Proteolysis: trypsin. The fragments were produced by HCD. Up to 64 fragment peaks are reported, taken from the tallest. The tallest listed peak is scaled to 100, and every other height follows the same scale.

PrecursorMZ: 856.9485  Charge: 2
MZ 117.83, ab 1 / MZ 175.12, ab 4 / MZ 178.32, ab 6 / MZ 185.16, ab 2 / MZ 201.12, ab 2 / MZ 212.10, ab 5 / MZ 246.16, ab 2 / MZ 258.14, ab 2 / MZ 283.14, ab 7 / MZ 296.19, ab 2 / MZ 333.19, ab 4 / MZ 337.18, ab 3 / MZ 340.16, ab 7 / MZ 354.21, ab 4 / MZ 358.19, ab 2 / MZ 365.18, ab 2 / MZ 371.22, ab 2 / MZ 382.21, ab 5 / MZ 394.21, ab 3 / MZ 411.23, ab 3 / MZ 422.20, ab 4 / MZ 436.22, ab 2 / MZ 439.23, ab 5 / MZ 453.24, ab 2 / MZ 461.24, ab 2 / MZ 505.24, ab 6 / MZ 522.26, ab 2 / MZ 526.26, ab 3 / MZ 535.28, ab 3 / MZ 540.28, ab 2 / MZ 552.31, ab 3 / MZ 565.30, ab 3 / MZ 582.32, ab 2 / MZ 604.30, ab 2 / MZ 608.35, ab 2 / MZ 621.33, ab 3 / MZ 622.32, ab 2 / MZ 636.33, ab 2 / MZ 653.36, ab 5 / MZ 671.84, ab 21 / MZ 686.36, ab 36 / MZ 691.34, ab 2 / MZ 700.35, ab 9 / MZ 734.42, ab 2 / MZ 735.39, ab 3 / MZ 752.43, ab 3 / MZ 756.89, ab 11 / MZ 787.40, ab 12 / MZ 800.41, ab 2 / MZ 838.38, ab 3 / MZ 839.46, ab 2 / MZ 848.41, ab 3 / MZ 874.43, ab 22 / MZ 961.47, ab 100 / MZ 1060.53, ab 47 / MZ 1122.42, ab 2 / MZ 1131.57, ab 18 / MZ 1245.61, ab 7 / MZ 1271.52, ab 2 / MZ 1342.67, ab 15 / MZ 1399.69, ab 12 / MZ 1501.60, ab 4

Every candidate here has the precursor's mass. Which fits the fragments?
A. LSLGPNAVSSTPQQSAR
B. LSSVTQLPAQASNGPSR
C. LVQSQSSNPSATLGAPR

A - LSLGPNAVSSTPQQSAR.

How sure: 0.99
Matched peaks: {"y1": 175.12, "b2": 201.12, "int. PN": 212.10, "y2": 246.16, "int. SLG": 258.14, "int. PNA": 283.14, "b3-H2O": 296.19, "y3": 333.19, "int. GPNA": 340.16, "b4": 371.22, "int. LGPN": 382.21, "y4": 461.24, "y10-NH3 2+": 522.26, "b6-NH3": 565.30, "b6": 582.32, "b7-NH3": 636.33, "b7": 653.36, "y13 2+": 671.84, "y6": 686.36, "y14-H2O 2+": 691.34, "y14 2+": 700.35, "b8-H2O": 734.42, "b8-NH3": 735.39, "b8": 752.43, "y15 2+": 756.89, "y7": 787.40, "y16 2+": 800.41, "b9": 839.46, "y8": 874.43, "y9": 961.47, "y10": 1060.53, "y11": 1131.57, "y12": 1245.61, "y13": 1342.67, "y14": 1399.69}